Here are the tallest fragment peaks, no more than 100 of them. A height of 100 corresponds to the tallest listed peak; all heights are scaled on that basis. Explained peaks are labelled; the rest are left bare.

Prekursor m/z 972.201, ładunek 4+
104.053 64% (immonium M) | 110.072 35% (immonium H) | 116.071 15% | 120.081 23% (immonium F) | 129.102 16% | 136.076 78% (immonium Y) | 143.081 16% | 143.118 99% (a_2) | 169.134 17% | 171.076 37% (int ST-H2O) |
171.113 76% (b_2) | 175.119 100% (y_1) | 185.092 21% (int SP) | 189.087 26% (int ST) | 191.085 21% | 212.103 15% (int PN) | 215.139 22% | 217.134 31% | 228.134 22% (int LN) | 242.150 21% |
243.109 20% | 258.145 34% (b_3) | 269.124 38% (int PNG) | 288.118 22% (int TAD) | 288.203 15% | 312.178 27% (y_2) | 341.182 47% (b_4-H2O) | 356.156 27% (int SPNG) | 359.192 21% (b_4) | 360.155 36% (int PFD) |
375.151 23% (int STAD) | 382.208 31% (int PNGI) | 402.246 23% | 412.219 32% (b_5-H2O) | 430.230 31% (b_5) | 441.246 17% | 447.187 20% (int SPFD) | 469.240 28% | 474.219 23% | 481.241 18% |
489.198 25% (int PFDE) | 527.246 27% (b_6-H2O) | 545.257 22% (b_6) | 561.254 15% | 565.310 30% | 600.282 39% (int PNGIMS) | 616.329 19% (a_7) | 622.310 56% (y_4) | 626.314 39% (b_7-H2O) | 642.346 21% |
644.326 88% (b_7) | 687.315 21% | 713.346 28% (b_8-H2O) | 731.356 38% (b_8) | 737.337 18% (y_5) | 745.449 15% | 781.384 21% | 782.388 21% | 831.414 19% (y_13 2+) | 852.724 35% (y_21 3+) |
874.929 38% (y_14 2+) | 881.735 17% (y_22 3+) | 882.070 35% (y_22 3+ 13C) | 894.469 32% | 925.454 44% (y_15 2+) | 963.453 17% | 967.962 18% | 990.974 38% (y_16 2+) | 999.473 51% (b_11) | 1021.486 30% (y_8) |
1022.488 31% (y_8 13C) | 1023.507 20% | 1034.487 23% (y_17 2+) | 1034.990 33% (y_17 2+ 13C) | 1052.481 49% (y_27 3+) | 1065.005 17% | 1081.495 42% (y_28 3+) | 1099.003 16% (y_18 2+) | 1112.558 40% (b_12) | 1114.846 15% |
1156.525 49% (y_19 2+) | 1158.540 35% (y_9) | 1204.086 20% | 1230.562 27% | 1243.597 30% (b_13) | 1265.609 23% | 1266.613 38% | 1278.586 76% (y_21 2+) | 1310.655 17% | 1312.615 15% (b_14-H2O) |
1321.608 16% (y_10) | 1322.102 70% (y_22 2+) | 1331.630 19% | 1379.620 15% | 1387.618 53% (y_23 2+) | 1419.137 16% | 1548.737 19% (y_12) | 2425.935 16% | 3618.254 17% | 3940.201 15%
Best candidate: GLSTADVSPNGIMSPFDESMTSLNLYHNGIDFYHR (confident)
Cleavages seen: 26 of 34
Measured neutral mass: 3884.775 Da
Order not shown by the fragments: G1-L2, P9-G11, P15-F16, N24-L25, N28-I30, F32-Y33

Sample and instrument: This sample is of Bacillus subtilis subsp. subtilis str. 168 origin. Experimental condition: strain: 168; material: cell debris (insoluble fraction); treatment: in-cell crosslinking with DSSO; fraction: SCX 7, SEC 7. Protease used: trypsin. Recorded on Q Exactive HF.